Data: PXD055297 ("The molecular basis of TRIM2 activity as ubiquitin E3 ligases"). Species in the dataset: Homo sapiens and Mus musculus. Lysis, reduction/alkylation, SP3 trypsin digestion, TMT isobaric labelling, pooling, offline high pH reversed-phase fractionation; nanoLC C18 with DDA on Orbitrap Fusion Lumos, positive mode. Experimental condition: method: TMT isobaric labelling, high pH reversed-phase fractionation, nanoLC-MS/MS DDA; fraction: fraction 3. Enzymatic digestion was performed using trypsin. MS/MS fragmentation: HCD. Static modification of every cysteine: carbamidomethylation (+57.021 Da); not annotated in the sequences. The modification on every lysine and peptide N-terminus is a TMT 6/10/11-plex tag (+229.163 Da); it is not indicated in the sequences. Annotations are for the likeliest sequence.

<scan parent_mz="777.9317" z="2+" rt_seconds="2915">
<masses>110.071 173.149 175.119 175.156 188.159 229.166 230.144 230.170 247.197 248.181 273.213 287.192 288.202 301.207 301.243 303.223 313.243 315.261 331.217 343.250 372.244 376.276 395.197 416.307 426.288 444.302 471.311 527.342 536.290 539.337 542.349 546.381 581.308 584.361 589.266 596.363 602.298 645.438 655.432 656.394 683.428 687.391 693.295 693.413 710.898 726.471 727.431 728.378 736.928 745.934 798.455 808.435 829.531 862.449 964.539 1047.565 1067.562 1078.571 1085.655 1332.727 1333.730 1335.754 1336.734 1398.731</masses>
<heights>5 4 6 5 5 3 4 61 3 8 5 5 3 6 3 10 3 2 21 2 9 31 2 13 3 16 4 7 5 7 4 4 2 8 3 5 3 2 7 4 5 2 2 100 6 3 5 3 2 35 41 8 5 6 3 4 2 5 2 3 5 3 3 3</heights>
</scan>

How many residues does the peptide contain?
It contains 10 residues.

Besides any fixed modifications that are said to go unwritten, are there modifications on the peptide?
Yes, it bears oxidation on M3.

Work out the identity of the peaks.
y1: 376.276
y2: 539.337
y3: 596.363
y4: 693.413
y5: 808.435
y7: 964.539
b1: 331.217
b2: 444.302
b6: 862.449
y8-CH4SO: 1047.565
b2-H2O: 426.288
b3-CH4SO: 527.342
b4-CH4SO: 584.361
b5-CH4SO: 683.428
b6-CH4SO: 798.455
a1: 303.223
a2: 416.307
precursor-CH4SO^2: 745.934
intact tag: 230.170

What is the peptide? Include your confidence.
TLM(+15.99)GVDPGYK 0.99

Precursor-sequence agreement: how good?
A theoretical m/z of 777.9337 puts the error at -2.6 ppm.

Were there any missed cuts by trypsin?
No missed sites.

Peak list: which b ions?
b1, b2 and b6.

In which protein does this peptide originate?
S1 RNA-binding domain-containing protein 1 (SRBD1, Q8N5C6, Homo sapiens), residues 538 to 547; the same sequence is also encoded elsewhere (other genes: 1).